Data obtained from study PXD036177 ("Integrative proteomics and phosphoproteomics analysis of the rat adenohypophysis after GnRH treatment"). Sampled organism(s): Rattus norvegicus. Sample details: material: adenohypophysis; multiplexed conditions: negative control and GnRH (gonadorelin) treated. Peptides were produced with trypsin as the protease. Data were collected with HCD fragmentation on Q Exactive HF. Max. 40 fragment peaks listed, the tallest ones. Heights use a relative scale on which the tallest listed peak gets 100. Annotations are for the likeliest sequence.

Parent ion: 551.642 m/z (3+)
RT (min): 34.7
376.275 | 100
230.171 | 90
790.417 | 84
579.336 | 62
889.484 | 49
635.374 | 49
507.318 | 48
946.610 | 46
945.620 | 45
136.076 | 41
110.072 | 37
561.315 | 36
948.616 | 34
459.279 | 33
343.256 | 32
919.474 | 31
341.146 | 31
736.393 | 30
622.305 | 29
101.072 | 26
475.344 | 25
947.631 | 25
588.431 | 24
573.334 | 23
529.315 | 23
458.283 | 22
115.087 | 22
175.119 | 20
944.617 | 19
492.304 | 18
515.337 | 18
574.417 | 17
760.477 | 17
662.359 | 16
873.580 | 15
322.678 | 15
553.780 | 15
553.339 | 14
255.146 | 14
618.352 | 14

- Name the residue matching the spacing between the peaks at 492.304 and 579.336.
  With a residue mass of 87.032, serine (S) matches the gap of 87.032.

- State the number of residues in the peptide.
  Residues: 10.

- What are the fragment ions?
  101.072,imm(Q)
136.076,imm(Y)
230.171,cleaved tag
341.146,internal-PQD
376.275,y1
492.304,b2
507.318,y2
579.336,b3
618.352,y3-NH3
635.374,y3
919.474,b6

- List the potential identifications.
  [TMT6plex]-YVSPQDVQMK[TMT6plex]
Estimated probability: 99%
Runners-up: none close

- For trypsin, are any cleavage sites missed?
  None.

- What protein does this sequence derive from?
  Protein mono-ADP-ribosyltransferase PARP12 (Parp12, A6IET7), residues 467 to 476.

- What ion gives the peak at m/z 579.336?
  m/z 579.336 is identified as b3, representing the first 3 residues (YVS), charge 1+.